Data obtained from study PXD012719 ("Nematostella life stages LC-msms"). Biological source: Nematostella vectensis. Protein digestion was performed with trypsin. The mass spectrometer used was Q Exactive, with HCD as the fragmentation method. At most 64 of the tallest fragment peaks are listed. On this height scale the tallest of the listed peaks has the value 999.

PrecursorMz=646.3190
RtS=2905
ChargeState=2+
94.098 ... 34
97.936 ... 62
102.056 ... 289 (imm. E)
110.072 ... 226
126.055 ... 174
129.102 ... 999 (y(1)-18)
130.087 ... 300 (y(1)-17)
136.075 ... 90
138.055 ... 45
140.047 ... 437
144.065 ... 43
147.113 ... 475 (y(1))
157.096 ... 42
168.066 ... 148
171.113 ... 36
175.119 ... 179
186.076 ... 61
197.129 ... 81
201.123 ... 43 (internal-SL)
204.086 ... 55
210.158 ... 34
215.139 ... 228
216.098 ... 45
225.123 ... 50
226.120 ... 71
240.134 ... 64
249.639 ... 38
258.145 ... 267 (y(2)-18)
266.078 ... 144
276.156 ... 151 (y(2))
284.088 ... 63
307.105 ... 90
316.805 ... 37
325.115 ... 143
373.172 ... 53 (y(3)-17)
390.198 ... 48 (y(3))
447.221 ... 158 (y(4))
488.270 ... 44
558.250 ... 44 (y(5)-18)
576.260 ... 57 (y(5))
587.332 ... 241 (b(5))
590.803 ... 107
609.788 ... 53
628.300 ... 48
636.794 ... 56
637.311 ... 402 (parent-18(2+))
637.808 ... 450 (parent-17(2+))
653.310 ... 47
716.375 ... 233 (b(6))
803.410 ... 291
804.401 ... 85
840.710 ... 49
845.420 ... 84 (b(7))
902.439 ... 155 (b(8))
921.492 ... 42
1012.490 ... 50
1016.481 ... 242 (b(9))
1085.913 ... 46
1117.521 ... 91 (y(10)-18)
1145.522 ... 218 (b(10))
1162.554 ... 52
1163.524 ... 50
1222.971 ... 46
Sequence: RMSLVEEGNEK [confident]
Modified residues: none; Mass error: -0.3 ppm; Explained intensity: 57%; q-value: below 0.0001; From protein: Alpha-1,4 glucan phosphorylase (NEMVEDRAFT_v1g246875, A7SR65); Protein positions: 432-442; Protein's organism: Nematostella vectensis; Neutral mass: 1290.623 Da; Order not fixed by the main ion series: R1-V5